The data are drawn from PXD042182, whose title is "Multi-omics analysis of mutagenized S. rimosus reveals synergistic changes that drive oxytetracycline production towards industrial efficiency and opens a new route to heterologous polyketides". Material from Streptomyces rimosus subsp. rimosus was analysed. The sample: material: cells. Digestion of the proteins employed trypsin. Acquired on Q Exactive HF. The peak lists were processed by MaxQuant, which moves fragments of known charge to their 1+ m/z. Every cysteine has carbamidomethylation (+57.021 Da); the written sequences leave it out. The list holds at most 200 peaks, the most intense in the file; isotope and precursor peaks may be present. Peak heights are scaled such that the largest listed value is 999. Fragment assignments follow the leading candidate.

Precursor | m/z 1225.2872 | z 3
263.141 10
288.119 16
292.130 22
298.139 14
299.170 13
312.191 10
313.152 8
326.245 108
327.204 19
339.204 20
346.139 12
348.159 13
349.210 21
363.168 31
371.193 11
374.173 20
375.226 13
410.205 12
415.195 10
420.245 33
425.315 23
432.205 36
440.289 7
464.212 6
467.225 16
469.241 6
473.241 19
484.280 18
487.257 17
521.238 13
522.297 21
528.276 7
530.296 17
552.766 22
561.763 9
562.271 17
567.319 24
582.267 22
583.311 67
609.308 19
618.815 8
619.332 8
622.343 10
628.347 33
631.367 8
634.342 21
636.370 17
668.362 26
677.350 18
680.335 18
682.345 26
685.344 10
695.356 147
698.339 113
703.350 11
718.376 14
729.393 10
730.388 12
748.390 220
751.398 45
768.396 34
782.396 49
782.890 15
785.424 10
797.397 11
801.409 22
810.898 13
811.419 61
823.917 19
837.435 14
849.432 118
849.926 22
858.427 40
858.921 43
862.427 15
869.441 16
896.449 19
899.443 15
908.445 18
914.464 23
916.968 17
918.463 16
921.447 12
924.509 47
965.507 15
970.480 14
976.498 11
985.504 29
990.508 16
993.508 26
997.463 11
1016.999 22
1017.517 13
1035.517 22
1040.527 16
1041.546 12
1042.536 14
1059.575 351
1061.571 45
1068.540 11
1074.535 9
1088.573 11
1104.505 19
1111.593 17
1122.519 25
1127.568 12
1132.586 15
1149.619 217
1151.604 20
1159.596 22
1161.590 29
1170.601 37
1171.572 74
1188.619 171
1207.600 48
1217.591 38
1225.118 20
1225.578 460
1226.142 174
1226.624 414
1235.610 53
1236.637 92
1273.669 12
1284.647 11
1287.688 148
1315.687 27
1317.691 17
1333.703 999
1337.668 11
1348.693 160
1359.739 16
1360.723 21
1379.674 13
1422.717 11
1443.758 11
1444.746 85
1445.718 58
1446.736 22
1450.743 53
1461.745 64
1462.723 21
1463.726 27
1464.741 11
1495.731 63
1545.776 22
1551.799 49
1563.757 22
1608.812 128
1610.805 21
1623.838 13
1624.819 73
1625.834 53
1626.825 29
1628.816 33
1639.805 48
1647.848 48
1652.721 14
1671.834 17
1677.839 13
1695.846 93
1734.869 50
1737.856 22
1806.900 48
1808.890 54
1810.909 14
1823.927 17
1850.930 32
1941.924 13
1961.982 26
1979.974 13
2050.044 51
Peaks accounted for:
y12 1333.70
y10 1149.62
b13 1348.69
b6 695.36
y6 698.34
y15 1695.85
y11 1236.64
b14-H2O 1444.75
y14 1624.82
y5 583.31
y13 1461.75
y7 811.42
b14-NH3 1445.72
b12 1235.61
y14+i 1625.83
b20 2050.04
b17-NH3 1734.87
b15^2 782.40
y16-NH3 1806.90
y8 924.51
b12-H2O 1217.59
y4 420.25
b18 1850.93
internal QAY 363.17
y14+2i 1626.83
b14+i 1463.73
y12-H2O 1315.69
b19-NH3 1961.98
b11 1122.52
b11-H2O^2 552.77
y9-NH3 1035.52
b15-H2O 1545.78
b15 1563.76
b5 582.27
internal YQ 292.13
b20-NH3^2 1017.00
y3 349.21
b14 1462.72
internal PQL 339.20
b12-H2O^2 609.31
b16-H2O^2 823.92
b11-H2O 1104.51
y6-H2O 680.34
b6-H2O 677.35
b18-H2O^2 916.97
y16 1823.93
internal PSPQLL 636.37
y10-NH3 1132.59
b3 348.16
y15-H2O 1677.84
internal VQA 299.17
b8 921.45
internal QPSP 410.21
y13-H2O 1443.76
b14+2i 1464.74
b11^2 561.76
internal QPS 313.15
Proposed peptides:
* M[+15.9949]SLPHIPEGGSIINTTSVQAYQPSPQLLDYATTK (95%)
Modifications: oxidation on M1
Chemical formula: C162H257N41O54S
Intensity explained: 43%
Bond coverage: 22 of 33
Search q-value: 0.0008
Precursor neutral mass: 3672.840 Da
Order not fixed by the main ion series: M1-L3, P4-H5, P7-E8, G9-S11, T16-V18, P25-Q26, T32-K34